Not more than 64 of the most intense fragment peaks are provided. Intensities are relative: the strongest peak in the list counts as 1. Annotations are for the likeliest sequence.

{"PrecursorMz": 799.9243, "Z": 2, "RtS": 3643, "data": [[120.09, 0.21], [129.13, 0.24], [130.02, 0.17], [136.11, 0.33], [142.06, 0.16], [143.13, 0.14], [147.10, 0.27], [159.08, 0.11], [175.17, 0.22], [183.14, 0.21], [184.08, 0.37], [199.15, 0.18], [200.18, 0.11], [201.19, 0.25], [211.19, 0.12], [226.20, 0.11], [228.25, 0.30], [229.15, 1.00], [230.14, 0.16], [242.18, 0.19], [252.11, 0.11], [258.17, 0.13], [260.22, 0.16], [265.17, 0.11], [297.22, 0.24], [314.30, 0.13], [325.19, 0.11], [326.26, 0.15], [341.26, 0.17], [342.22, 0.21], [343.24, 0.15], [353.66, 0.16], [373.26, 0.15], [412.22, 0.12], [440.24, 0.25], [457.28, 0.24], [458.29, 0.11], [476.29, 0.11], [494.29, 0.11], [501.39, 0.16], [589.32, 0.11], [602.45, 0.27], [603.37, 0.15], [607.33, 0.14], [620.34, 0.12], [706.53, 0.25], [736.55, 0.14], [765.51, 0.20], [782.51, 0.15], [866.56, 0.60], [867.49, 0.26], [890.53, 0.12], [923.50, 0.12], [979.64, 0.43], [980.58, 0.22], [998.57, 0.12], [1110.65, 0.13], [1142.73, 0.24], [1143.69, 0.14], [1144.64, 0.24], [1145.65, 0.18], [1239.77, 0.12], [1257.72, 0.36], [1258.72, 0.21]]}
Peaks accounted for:
mz,ion
229.15,b2
866.56,y7
979.64,y8
1257.72,y10
136.11,imm Y
147.10,y1
602.45,y5
867.49,y7+i
201.19,a2
440.24,b4-NH3
129.13,y1-H2O
1142.73,y9
457.28,b4
980.58,y8+i
1258.72,y10+i
342.22,b3
765.51,y6
260.22,y2
501.39,y4
373.26,y3
1143.69,y9+i
314.30,a3
211.19,b2-H2O
620.34,b5
325.19,b3-NH3
Putative peptide: (cam)-GNIDYITYTQILK - 70%
Neutral mass: 1597.834 Da

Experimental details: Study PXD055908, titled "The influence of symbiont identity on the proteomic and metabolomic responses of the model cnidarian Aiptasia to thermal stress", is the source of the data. The sample comes from Exaiptasia diaphana. Sample details: material: host tissue fraction (symbionts removed). The proteins had been digested by trypsin. Tandem mass spectra were obtained on Orbitrap Fusion Lumos by means of HCD fragmentation. Expect fragment mass errors of up to 0.5 m/z.